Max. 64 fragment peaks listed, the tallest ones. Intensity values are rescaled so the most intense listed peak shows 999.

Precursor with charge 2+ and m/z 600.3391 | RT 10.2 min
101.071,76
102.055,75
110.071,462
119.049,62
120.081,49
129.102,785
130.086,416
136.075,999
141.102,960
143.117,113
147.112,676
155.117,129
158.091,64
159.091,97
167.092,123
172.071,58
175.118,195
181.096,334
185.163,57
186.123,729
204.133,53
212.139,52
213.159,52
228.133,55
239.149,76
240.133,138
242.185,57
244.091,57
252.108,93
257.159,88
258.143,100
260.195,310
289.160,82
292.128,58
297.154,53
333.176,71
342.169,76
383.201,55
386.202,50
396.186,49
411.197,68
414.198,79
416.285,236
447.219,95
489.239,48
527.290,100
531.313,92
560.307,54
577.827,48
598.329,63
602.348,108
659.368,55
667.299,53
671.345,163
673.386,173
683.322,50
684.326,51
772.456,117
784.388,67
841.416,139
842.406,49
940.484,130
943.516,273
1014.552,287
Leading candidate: [Carbamidomethyl]-KAGNVAADGVIK (prob. 80%); else K[Carbamidomethyl]AGNVAADGVIK (prob. 5%)
These differ only in where the modification sits.
Neutral mass: 1198.664 Da
Fragment ions for the first candidate: {"129.102": "y1-H2O", "130.086": "y1-NH3", "147.112": "y1", "172.071": "GN internal", "185.163": "VI-CO internal", "186.123": "b1", "213.159": "VI internal", "239.149": "b2-H2O", "240.133": "b2-NH3", "242.185": "y2-H2O", "244.091": "ADG internal", "257.159": "b2", "260.195": "y2", "297.154": "b3-NH3", "411.197": "b4-NH3", "416.285": "y4", "527.290": "b5", "531.313": "y5", "598.329": "b6", "602.348": "y6", "673.386": "y7", "772.456": "y8", "784.388": "b8", "841.416": "b9", "940.484": "b10", "943.516": "y10", "1014.552": "y11"}

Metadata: The sample was digested using trypsin. Fragmentation was carried out by HCD, with Q Exactive HF as the instrument.